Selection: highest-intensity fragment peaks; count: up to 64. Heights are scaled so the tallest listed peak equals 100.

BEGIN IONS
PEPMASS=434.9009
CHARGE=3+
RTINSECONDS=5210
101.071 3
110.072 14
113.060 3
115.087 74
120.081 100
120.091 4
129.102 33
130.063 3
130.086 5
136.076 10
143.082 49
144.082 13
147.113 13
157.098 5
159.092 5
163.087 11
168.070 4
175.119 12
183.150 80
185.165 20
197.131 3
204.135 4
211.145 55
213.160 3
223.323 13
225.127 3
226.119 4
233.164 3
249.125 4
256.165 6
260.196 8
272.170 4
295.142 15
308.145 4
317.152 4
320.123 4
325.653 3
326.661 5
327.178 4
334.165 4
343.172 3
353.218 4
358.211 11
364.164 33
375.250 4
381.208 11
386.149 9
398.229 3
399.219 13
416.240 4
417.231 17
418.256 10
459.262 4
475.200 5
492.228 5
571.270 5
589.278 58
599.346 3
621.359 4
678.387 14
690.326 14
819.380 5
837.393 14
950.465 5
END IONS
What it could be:
1. [Carbamyl]-VIPLFTPQC[Carbamidomethyl]GK: 99%
PTMs: carbamylation on the N-terminus and carbamidomethylation on C9 | Theoretical neutral mass: 1301.6802 Da | Precursor error: +0.5 ppm | Order not fixed by the main ion series: none
Peak identities: y_1 147.113, y_2 204.135, y_3 364.164, y_4 492.228, y_5 589.278, y_5(2+) 295.142, y_6 690.326, y_7 837.393, b_1 143.082, b_2 256.165, b_3 353.218, y_1-H2O 129.102, y_1-NH3 130.086, y_4-NH3 475.200, y_7-H2O 819.380, a_1 115.087, internal-IP-CO 183.150, internal-IP 211.145, internal-PQ 226.119, internal-FT 249.125, internal-PLF 358.211, internal-PQC[Carbamidomethyl] 386.149, internal-PLFT 459.262, Imm-Q 101.071, Imm-F 120.081

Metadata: The sample under study is from Homo sapiens. Conditions of this sample: material: liver tissue; method: LC-MS/MS, Q Exactive HF. Proteolysis: trypsin. The spectra were recorded with HCD fragmentation.